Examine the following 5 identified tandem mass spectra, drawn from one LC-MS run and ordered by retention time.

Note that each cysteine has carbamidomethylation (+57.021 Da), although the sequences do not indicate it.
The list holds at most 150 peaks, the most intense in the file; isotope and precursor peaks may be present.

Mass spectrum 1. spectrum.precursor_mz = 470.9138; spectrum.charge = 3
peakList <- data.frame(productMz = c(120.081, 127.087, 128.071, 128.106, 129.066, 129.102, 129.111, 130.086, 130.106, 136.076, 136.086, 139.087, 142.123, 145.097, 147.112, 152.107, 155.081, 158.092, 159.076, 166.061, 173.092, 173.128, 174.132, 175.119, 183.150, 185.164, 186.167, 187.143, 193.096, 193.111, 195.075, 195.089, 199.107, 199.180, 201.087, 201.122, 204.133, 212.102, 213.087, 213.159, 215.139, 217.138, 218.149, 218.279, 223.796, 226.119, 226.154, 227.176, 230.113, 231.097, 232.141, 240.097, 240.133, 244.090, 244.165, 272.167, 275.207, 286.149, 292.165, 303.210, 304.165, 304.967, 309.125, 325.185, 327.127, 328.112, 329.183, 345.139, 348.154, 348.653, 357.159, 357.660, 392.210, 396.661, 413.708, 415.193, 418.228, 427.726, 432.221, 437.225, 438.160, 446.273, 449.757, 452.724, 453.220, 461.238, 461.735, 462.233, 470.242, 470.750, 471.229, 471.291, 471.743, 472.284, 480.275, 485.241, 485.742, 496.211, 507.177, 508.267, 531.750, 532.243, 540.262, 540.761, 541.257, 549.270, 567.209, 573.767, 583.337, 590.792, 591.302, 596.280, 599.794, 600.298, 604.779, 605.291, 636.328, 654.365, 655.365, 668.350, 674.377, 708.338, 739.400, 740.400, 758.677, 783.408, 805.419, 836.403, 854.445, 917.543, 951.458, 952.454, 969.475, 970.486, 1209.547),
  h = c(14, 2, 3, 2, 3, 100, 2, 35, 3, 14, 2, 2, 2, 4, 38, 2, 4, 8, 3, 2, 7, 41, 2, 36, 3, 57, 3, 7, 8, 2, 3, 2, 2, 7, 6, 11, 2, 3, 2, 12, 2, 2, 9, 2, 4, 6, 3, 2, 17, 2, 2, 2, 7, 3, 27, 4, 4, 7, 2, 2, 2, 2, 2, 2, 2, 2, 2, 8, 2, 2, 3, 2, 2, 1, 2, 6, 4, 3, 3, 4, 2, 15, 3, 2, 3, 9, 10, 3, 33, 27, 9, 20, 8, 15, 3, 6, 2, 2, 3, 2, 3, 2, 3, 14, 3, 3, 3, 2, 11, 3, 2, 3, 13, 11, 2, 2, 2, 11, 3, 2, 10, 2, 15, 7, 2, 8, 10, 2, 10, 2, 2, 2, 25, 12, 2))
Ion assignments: 147.112 is y1, 275.207 is y2, 446.273 is y4, 583.337 is y5, 292.165 is y5²⁺, 654.365 is y6, 783.408 is y7, 392.210 is y7²⁺, 854.445 is y8, 427.726 is y8²⁺, 969.475 is y9, 485.241 is y9²⁺, 549.270 is y10²⁺, 599.794 is y11²⁺, 213.159 is b2, 129.102 is y1-H2O, 130.086 is y1-NH3, 951.458 is y9-H2O, 540.761 is y10-NH3²⁺, 590.792 is y11-H2O²⁺, 540.262 is b5-NH3, 185.164 is a2, 327.127 is int(TQD-H2O), 345.139 is int(TQD), 437.225 is int(HGNK), 130.106 is y1-H2O iso1, 186.167 is a2 iso1, 485.742 is y9²⁺ iso1, 600.298 is y11²⁺ iso1, 655.365 is y6 iso1, 952.454 is y9-H2O iso1, 970.486 is y9 iso1
ID: VLTQDAEAHGNKK
Certainty: 99%
Runners-up: nothing close

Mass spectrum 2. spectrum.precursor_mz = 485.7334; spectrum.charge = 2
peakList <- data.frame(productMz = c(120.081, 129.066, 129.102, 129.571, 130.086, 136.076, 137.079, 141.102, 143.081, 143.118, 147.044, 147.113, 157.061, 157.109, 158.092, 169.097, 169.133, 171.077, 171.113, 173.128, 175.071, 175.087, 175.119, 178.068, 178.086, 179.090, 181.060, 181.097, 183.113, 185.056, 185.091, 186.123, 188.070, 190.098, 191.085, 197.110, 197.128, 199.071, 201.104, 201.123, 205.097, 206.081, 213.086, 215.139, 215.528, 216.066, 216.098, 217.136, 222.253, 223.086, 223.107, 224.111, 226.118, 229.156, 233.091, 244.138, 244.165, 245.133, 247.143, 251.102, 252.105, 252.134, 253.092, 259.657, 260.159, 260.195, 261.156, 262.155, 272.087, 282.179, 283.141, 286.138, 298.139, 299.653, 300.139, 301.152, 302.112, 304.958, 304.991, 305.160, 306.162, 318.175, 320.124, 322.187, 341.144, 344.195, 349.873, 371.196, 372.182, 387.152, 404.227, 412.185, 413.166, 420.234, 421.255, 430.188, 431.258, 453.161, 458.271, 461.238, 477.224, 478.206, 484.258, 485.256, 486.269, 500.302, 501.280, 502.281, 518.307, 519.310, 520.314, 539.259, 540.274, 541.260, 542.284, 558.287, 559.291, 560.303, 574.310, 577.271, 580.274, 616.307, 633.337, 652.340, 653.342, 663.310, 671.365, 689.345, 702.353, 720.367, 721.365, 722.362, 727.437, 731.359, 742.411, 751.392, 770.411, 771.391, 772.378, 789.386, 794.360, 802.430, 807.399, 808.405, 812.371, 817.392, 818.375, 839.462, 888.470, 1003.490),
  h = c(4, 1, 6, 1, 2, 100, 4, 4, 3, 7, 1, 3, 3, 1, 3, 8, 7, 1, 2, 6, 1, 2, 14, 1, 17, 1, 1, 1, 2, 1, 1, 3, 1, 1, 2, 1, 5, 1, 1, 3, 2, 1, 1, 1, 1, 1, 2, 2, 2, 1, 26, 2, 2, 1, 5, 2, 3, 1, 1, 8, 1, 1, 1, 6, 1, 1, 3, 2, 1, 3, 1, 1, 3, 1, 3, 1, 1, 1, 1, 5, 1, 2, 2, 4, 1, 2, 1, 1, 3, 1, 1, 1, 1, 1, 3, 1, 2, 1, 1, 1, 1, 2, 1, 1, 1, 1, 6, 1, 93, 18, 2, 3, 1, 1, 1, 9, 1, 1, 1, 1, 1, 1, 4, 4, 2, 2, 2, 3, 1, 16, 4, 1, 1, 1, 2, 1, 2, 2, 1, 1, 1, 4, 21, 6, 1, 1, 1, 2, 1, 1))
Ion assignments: 175.119 is y1, 322.187 is y2, 421.255 is y3, 518.307 is y4, 259.657 is y4²⁺, 633.337 is y5, 720.367 is y6, 807.399 is y7, 251.102 is b2, 453.161 is b4, 157.109 is y1-H2O, 158.092 is y1-NH3, 305.160 is y2-NH3, 404.227 is y3-NH3, 501.280 is y4-NH3, 616.307 is y5-NH3, 702.353 is y6-H2O, 789.386 is y7-H2O, 233.091 is b2-H2O, 320.124 is b3-H2O, 223.107 is a2, 477.224 is precursor-NH3²⁺, 157.061 is int(SS-H2O), 169.133 is int(PV-CO), 175.071 is int(SS), 185.091 is int(DP-CO), 197.128 is int(PV), 213.086 is int(DP), 247.143 is int(VF), 344.195 is int(PVF), 387.152 is int(SSDP), 120.081 is F immonium, 136.076 is Y immonium, 137.079 is Y immonium iso1, 224.111 is a2 iso1, 252.105 is b2 iso1, 260.159 is y4²⁺ iso1, 306.162 is y2-NH3 iso1, 502.281 is y4-NH3 iso1, 519.310 is y4 iso1, 520.314 is y4 iso2, 721.365 is y6 iso1, 808.405 is y7 iso1
ID: YSSDPVFR
Certainty: 99%
Runners-up: nothing close
Probable co-eluting peptide: MPALPAENK (2+, m/z 485.75): 147.113 is y1, 261.156 is y2, 300.139 is b3, 461.238 is y4, 558.287 is y5, 742.411 is y7, 839.462 is y8

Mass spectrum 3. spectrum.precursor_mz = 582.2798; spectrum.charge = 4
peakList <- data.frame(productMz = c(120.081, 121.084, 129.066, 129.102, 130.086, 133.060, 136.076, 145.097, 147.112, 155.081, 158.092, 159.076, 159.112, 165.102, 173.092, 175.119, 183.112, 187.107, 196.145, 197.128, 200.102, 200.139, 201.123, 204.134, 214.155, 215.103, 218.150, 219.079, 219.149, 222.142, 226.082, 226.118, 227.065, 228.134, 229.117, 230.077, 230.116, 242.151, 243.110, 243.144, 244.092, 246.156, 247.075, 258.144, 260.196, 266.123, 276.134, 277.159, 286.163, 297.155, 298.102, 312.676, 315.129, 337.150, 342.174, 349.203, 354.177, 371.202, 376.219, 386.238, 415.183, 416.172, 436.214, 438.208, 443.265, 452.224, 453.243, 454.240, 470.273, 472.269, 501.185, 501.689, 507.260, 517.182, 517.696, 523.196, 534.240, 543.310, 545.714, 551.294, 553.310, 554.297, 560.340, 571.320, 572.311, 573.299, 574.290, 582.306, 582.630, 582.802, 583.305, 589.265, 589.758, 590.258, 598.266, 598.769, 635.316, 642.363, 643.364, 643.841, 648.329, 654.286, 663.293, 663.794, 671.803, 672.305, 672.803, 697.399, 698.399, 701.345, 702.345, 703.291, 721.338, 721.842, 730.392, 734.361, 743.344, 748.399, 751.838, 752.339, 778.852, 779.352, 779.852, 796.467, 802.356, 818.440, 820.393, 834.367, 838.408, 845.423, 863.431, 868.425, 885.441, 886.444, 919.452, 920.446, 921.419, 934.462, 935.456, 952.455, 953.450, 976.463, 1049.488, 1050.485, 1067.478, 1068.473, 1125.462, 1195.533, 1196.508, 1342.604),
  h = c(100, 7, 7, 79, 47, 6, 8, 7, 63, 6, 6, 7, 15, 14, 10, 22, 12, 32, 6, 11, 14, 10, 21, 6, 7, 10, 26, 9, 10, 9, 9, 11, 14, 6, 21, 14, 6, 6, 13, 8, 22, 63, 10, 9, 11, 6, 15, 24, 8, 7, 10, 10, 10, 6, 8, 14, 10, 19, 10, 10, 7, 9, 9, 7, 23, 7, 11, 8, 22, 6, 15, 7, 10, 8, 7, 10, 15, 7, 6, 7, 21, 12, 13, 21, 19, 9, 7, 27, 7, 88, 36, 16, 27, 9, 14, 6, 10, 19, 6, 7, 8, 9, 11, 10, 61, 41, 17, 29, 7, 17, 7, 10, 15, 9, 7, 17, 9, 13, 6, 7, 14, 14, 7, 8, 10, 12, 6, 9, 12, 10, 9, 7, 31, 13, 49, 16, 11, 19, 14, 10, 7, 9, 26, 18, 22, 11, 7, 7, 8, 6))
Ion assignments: 147.112 is y1, 218.150 is y2, 145.097 is y3²⁺, 386.238 is y4, 443.265 is y5, 572.311 is y6, 701.345 is y7, 838.408 is y8, 952.455 is y9, 1067.478 is y10, 534.240 is y10²⁺, 1195.533 is y11, 598.266 is y11²⁺, 1342.604 is y12, 671.803 is y12²⁺, 721.338 is y13²⁺, 778.852 is y14²⁺, 243.144 is b2, 371.202 is b3, 470.273 is b4, 571.320 is b5, 286.163 is b5²⁺, 642.363 is b6, 885.441 is b8, 129.102 is y1-H2O, 130.086 is y1-NH3, 200.139 is y2-H2O, 201.123 is y2-NH3, 342.174 is y7-H2O²⁺, 820.393 is y8-H2O, 589.265 is y11-H2O²⁺, 589.758 is y11-NH3²⁺, 663.293 is y12-NH3²⁺, 834.367 is y15-NH3²⁺, 226.118 is b2-NH3, 354.177 is b3-NH3, 453.243 is b4-NH3, 553.310 is b5-H2O, 554.297 is b5-NH3, 277.159 is b5-H2O²⁺, 312.676 is b6-H2O²⁺, 868.425 is b8-NH3, 155.081 is int(GP), 173.092 is int(TA), 187.107 is int(DV-CO), 200.102 is int(AQ), 215.103 is int(DV), 228.134 is int(QV), 243.110 is int(NQ), 244.092 is int(QD), 276.134 is int(FQ), 297.155 is int(GPAA), 315.129 is int(AQD), 120.081 is F immonium, 121.084 is F immonium iso1, 590.258 is y11-NH3²⁺ iso1, 598.769 is y11²⁺ iso1, 643.364 is b6 iso1, 663.794 is y12-NH3²⁺ iso1, 672.305 is y12²⁺ iso1, 672.803 is y12²⁺ iso2, 702.345 is y7 iso1, 721.842 is y13²⁺ iso1, 779.352 is y14²⁺ iso1, 779.852 is y14²⁺ iso2, 886.444 is b8 iso1, 953.450 is y9 iso1, 1068.473 is y10 iso1
ID: KNQVTAQDVFQDNHEEGPAAK
Certainty: 99%
Runners-up: nothing close
Probable co-eluting peptide: NDTKEDVFVHQTAIK (3+, m/z 582.30): 230.077 is b2, 260.196 is y2, 560.340 is y5, 697.399 is y6, 703.291 is b6, 796.467 is y7, 802.356 is b7

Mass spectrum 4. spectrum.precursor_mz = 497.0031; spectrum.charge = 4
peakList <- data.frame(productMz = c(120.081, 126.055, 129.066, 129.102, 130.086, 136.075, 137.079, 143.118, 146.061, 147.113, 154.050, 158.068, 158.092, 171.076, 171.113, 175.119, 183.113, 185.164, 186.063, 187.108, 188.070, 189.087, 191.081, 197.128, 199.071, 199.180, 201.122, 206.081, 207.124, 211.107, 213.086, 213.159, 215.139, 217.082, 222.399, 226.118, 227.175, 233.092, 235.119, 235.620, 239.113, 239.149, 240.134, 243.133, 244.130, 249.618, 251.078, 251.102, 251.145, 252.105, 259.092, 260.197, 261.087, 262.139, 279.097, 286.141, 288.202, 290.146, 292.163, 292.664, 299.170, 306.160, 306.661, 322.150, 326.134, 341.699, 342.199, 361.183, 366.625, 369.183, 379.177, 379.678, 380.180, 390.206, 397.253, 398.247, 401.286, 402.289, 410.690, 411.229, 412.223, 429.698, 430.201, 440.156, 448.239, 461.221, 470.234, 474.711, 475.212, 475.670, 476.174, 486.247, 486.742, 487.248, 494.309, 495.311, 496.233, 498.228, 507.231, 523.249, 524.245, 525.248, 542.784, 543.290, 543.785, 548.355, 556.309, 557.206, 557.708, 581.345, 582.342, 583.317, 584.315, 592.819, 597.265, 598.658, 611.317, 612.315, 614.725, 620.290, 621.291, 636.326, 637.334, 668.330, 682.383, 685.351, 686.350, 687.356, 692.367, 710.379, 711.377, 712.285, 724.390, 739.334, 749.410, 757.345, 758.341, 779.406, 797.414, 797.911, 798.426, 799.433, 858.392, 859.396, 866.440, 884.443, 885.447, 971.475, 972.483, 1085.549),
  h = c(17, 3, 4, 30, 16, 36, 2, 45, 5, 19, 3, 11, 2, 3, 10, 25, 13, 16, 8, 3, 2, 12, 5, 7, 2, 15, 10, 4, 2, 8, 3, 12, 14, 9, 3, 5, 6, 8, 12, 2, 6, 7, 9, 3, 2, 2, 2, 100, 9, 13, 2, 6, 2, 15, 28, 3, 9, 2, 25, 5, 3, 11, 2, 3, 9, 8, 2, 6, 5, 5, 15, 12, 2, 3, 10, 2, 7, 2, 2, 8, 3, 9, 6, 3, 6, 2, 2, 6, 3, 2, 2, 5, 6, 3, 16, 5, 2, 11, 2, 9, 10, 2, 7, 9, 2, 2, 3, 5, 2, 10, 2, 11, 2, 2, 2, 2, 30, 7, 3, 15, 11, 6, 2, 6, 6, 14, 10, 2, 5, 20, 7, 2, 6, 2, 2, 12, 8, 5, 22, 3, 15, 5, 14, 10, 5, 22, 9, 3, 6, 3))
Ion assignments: 147.113 is y1, 260.197 is y2, 397.253 is y3, 494.309 is y4, 581.345 is y5, 710.379 is y6, 797.414 is y7, 884.443 is y8, 279.097 is b2, 129.102 is y1-H2O, 130.086 is y1-NH3, 692.367 is y6-H2O, 779.406 is y7-H2O, 390.206 is y7-H2O²⁺, 866.440 is y8-H2O, 261.087 is b2-H2O, 251.102 is a2, 322.150 is int(SPH), 342.199 is int(ELV), 498.228 is int(PDRE), 611.317 is int(PDREL), 136.075 is Y immonium, 137.079 is Y immonium iso1, 252.105 is a2 iso1, 495.311 is y4 iso1, 612.315 is int(PDREL) iso1, 711.377 is y6 iso1, 885.447 is y8 iso1
ID: DYLPDRELVSSESPHLK
Certainty: 99%
Runners-up: nothing close
Probable co-eluting peptide: GLQKEEIVLLTHGDSVDK (4+, m/z 496.02): 171.113 is b2, 262.139 is y2, 299.170 is b3, 448.239 is y4, 556.309 is b5, 620.290 is y6, 685.351 is b6, 757.345 is y7, 858.392 is y8, 971.475 is y9

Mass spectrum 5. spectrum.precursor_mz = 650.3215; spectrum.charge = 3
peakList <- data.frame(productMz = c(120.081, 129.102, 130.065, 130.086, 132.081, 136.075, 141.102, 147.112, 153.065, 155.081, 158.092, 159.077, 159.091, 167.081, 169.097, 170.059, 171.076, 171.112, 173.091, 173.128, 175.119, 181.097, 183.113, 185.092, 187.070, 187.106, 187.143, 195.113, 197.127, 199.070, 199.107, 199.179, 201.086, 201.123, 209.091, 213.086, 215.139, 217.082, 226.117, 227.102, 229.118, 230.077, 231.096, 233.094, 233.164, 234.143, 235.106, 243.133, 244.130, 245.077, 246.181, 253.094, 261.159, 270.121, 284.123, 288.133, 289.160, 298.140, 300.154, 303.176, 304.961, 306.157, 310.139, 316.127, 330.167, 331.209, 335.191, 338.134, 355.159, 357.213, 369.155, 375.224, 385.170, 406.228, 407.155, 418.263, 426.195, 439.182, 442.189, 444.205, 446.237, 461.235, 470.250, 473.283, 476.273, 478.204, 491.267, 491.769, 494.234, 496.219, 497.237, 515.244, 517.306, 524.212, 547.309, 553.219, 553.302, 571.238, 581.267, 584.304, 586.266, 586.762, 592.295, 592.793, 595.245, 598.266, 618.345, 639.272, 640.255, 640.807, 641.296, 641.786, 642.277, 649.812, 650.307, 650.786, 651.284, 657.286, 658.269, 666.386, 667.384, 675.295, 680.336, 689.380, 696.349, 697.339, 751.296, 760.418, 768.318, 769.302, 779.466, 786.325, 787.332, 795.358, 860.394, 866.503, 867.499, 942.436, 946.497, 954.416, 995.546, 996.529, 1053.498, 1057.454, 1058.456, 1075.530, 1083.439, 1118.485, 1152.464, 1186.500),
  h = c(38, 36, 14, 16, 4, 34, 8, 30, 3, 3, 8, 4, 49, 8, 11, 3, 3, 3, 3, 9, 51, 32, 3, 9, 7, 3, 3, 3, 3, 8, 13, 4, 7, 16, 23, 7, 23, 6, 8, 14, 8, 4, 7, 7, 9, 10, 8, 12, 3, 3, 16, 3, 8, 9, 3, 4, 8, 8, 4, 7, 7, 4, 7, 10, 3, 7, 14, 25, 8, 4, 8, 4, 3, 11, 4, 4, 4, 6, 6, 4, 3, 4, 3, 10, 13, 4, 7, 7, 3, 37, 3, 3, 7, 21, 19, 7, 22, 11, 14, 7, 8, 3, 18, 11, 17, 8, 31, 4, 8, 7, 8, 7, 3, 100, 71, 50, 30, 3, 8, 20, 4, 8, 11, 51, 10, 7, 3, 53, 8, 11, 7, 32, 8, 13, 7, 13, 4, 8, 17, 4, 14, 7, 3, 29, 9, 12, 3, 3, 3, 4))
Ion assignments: 147.112 is y1, 234.143 is y2, 335.191 is y3, 406.228 is y4, 553.302 is y5, 666.386 is y6, 779.466 is y7, 866.503 is y8, 995.546 is y9, 584.304 is y16³⁺, 199.070 is b2, 442.189 is b4, 571.238 is b5, 658.269 is b6, 786.325 is b7, 954.416 is b9, 1083.439 is b10, 129.102 is y1-H2O, 130.086 is y1-NH3, 213.086 is b4-NH3²⁺, 553.219 is b5-H2O, 640.255 is b6-H2O, 768.318 is b7-H2O, 769.302 is b7-NH3, 1152.464 is b11-H2O, 171.076 is a2, 298.140 is int(PAE), 330.167 is int(ESL), 385.170 is int(PAES), 426.195 is int(QPAE), 120.081 is F immonium, 667.384 is y6 iso1, 787.332 is b7 iso1, 867.499 is y8 iso1
ID: [Gln->pyro-Glu]-QSDKESQPAESLLFATSK
Certainty: 99%
Runners-up: nothing close

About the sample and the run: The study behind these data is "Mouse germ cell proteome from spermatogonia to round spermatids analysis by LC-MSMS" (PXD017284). Species sampled: Mus musculus. The sample: material: male germ cells; time: round spermatids; fraction: fraction 1. Digestion protease: trypsin. Instrument and fragmentation method: Q Exactive HF, HCD.